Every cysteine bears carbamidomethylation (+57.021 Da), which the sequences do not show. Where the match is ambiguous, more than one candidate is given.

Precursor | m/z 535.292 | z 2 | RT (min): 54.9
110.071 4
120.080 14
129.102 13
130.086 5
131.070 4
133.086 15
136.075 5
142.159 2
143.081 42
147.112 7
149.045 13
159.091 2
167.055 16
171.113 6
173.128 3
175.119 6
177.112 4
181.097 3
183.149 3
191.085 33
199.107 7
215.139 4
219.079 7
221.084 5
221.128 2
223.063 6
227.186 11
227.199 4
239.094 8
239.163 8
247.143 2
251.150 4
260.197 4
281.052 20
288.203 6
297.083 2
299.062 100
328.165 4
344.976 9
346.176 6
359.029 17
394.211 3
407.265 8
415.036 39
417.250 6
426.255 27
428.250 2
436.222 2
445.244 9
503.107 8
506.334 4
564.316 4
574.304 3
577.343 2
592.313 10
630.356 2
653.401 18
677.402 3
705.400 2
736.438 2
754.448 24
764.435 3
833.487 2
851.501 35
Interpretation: SMPTFVFLK (prob. 0.98)
Theoretical neutral mass: 1068.5678 Da; Share of listed intensity explained: 37%; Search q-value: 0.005; Cleavage: one end was not made by the enzyme
Interpreted peaks: 120.080 F immonium; 129.102 y(1)-H2O; 130.086 y(1)-NH3; 147.112 y(1); 191.085 a(2); 219.079 b(2); 260.197 y(2); 328.165 int PTF-H2O; 346.176 int PTF; 394.211 int FVF; 407.265 y(3); 417.250 y(7)-H2O++; 426.255 y(7)++; 445.244 int PTFV; 506.334 y(4); 592.313 int PTFVF; 653.401 y(5); 705.400 int PTFVFL; 736.438 y(6)-H2O; 754.448 y(6); 833.487 y(7)-H2O; 851.501 y(7)

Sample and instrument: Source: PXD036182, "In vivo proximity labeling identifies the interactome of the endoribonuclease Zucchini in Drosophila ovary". Sample species: Drosophila melanogaster. Sample conditions: material: ovary; extract: streptavidin-enriched biotinylated peptides. The protease used was trypsin. The mass spectrometer used was Orbitrap Eclipse, with HCD as the fragmentation method.